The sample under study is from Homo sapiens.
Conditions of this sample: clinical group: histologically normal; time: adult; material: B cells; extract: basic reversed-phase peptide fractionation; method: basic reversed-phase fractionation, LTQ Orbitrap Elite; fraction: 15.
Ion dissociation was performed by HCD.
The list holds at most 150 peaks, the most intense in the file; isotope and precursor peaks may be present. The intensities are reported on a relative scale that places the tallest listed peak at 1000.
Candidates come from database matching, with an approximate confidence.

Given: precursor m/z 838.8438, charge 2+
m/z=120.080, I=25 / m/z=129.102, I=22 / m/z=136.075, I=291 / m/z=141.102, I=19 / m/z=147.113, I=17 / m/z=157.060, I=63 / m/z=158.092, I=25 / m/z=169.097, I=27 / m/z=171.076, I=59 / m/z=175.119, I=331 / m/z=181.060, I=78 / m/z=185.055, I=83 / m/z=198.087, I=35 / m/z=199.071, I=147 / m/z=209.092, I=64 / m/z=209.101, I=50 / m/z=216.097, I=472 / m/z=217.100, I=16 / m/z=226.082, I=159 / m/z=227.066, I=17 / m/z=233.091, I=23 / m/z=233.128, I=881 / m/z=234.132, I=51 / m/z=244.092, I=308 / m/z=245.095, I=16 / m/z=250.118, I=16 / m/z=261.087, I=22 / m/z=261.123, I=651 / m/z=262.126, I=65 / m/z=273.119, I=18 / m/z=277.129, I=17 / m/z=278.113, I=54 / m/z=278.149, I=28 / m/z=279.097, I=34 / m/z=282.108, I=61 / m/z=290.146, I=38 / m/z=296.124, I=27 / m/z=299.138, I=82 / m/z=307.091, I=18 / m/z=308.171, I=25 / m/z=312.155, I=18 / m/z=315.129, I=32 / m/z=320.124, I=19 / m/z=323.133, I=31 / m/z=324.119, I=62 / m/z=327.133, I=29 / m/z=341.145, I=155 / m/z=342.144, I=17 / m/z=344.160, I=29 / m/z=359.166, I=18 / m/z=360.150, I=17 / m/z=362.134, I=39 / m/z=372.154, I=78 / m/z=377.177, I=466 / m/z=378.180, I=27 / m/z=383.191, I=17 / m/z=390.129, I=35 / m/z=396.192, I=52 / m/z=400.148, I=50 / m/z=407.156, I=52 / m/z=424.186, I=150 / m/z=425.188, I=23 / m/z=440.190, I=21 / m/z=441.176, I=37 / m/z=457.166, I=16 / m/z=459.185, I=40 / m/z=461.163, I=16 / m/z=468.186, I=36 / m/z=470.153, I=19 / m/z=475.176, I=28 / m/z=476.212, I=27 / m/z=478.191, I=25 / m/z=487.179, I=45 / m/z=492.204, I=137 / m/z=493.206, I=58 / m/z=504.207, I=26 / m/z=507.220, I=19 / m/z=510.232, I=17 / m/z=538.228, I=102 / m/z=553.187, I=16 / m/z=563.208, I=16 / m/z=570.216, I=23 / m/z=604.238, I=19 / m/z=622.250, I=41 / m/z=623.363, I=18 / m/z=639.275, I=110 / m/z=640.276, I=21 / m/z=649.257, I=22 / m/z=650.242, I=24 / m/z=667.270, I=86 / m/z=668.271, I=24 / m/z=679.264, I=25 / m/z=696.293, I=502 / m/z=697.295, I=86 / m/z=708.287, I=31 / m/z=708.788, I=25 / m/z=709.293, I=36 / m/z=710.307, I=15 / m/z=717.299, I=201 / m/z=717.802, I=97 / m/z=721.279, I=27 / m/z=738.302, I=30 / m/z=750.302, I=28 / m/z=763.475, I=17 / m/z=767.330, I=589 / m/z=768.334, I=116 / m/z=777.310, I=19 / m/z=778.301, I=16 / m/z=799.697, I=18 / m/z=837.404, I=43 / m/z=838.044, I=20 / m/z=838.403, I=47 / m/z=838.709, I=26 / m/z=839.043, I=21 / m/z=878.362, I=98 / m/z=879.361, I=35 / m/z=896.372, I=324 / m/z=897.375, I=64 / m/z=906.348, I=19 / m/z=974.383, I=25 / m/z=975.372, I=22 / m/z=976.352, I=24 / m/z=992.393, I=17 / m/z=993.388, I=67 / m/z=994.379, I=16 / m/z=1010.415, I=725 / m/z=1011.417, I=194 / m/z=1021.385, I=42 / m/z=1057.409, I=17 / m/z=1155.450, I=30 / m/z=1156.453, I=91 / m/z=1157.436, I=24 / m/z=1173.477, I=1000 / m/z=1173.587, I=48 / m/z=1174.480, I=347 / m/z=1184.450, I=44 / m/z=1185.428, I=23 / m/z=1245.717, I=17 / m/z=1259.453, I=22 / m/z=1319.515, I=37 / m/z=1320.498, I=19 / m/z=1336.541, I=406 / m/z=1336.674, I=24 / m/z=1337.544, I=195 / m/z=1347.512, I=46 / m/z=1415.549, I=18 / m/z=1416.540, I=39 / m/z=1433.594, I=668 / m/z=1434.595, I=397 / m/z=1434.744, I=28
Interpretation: NEPYYNEAGFDSDR
Confidence: confident
Modifications: none
Theoretical neutral mass: 1675.6750 Da
Error: -1.2 ppm
Matched intensity: 83%
Cleavages seen: 12 of 13
From protein: (E3-independent) E2 ubiquitin-conjugating enzyme (UBE2O, Q9C0C9)
Organism: Homo sapiens
Order taken from the database: N1-E2
Peak identities: 175.119 is y1 | 290.146 is y2 | 377.177 is y3 | 492.204 is y4 | 639.275 is y5 | 696.293 is y6 | 767.330 is y7 | 896.372 is y8 | 1010.415 is y9 | 1173.477 is y10 | 1336.541 is y11 | 1433.594 is y12 | 717.299 is y12++ | 244.092 is b2 | 341.145 is b3 | 504.207 is b4 | 667.270 is b5 | 158.092 is y1-NH3 | 273.119 is y2-NH3 | 359.166 is y3-H2O | 360.150 is y3-NH3 | 475.176 is y4-NH3 | 622.250 is y5-NH3 | 679.264 is y6-NH3 | 750.302 is y7-NH3 | 878.362 is y8-H2O | 993.388 is y9-NH3 | 1156.453 is y10-NH3 | 1319.515 is y11-NH3 | 226.082 is b2-H2O | 227.066 is b2-NH3 | 323.133 is b3-H2O | 324.119 is b3-NH3 | 487.179 is b4-NH3 | 649.257 is b5-H2O | 650.242 is b5-NH3 | 1021.385 is b9-NH3 | 216.097 is a2 | 476.212 is a4 | 233.128 is internal-PY-CO | 250.118 is internal-YN-CO | 261.123 is internal-PY | 278.113 is internal-YN | 299.138 is internal-YY-CO | 315.129 is internal-NEA | 320.124 is internal-GFD | 327.133 is internal-YY | 407.156 is internal-YNE | 424.186 is internal-PYY | 441.176 is internal-YYN | 478.191 is internal-YNEA | 538.228 is internal-PYYN | 570.216 is internal-YYNE | 738.302 is internal-PYYNEA | 120.080 is immonium F | 136.075 is immonium Y | 217.100 is a2 iso1 | 234.132 is internal-PY-CO iso1 | 245.095 is b2 iso1 | 262.126 is internal-PY iso1 | 378.180 is y3 iso1 | 425.188 is internal-PYY iso1 | 493.206 is y4 iso1 | 640.276 is y5 iso1 | 668.271 is b5 iso1 | 697.295 is y6 iso1 | 717.802 is y12++ iso1 | 768.334 is y7 iso1 | 879.361 is y8-H2O iso1 | 897.375 is y8 iso1 | 1011.417 is y9 iso1 | 1174.480 is y10 iso1 | 1337.544 is y11 iso1 | 1434.595 is y12 iso1